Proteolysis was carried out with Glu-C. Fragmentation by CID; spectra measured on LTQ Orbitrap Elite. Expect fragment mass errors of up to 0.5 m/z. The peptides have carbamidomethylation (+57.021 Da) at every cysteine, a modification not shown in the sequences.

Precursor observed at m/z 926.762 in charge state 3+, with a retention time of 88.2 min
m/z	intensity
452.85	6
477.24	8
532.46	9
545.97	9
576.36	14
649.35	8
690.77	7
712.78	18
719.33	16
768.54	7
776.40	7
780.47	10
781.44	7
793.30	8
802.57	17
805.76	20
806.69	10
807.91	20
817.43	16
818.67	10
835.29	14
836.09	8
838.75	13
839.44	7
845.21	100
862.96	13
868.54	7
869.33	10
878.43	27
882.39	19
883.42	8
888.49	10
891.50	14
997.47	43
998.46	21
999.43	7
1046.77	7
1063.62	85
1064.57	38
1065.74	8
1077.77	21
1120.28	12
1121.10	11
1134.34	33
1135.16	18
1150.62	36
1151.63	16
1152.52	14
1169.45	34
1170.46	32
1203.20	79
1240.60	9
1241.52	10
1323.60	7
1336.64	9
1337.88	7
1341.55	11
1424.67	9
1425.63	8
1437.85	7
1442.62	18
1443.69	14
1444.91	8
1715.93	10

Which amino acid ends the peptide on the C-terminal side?
E, glutamate.

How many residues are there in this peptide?
It contains 23 residues.

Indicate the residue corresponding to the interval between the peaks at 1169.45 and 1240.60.
The gap equals 71.15 and corresponds to alanine (A), which has a residue mass of 71.04.

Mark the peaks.
y9	1063.62
y9^2	532.46
y10 +S	1150.62
y11 +W	1336.64
y12 +T	1437.85
y15^2 +DAT	862.96
y16^2 +G	891.50
y22^3	869.33
b3 +(ac)-MFR	477.24
b5 +NQ	719.33
b6 +Y	882.39
b7 +D	997.47
b9 +GD	1169.45
b10 +A	1240.60
b11 +T	1341.55
b12 +T	1442.62
b18^2	1077.77
b19^2 +L	1134.34
b21^3 +HQ	845.21
b11-18	1323.60
b12-18^2 or b18-18^3	712.78
y14^2 or b13-18^2	805.76
b6 M+1	883.42
b7 M+1	998.46
y9 M+1	1064.57
b9 M+1	1170.46
b12 M+1	1443.69

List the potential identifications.
(ac)-MFRNQYDGDATTWSPQGRLHQVE [secure, 99%]

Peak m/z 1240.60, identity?
The peak at m/z 1240.60 comes from b10, that is, the first 10 residues (MFRNQYDGDA), charge 1+.